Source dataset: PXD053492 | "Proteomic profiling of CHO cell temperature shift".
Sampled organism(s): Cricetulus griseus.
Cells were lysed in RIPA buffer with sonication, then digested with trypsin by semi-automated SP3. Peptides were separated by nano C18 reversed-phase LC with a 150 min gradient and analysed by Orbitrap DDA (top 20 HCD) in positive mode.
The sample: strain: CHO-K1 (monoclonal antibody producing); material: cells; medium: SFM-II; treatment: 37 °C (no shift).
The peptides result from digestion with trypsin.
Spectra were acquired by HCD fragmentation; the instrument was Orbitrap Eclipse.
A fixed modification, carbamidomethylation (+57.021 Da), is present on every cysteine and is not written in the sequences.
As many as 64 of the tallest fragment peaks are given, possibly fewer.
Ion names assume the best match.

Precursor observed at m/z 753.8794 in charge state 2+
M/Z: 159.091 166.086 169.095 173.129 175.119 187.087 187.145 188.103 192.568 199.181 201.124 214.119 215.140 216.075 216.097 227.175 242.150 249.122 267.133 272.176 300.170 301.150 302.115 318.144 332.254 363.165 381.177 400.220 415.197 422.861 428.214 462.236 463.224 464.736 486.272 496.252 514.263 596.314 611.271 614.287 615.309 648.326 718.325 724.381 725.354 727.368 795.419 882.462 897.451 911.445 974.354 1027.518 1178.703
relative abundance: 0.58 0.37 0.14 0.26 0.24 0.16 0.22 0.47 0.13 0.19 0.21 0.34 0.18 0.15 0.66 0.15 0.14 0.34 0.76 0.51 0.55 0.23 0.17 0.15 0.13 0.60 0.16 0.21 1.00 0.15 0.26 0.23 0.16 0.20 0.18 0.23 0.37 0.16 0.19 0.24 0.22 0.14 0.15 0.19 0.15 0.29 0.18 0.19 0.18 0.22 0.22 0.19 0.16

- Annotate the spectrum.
  415.197 [b3], 267.133 [y2], 216.097 [int. NT], 363.165 [y3-H2O], 159.091 [imm(W)], 300.170 [b2], 272.176 [a2], 188.103 [int. NT-CO], 514.263 [b4], 166.086 [y1], 214.119 [int. VN], 249.122 [y2-H2O], 727.368 [b6], 428.214 [int. DVNV], 301.150 [int. VNS], 496.252 [b4-H2O], 462.236 [y4-H2O], 400.220 [int. VNSV], 1027.518 [b9], 486.272 [a4], 302.115 [int. WD], 381.177 [y3]

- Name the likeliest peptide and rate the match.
  IWDVNVNSVVNTF (almost certain, 99%)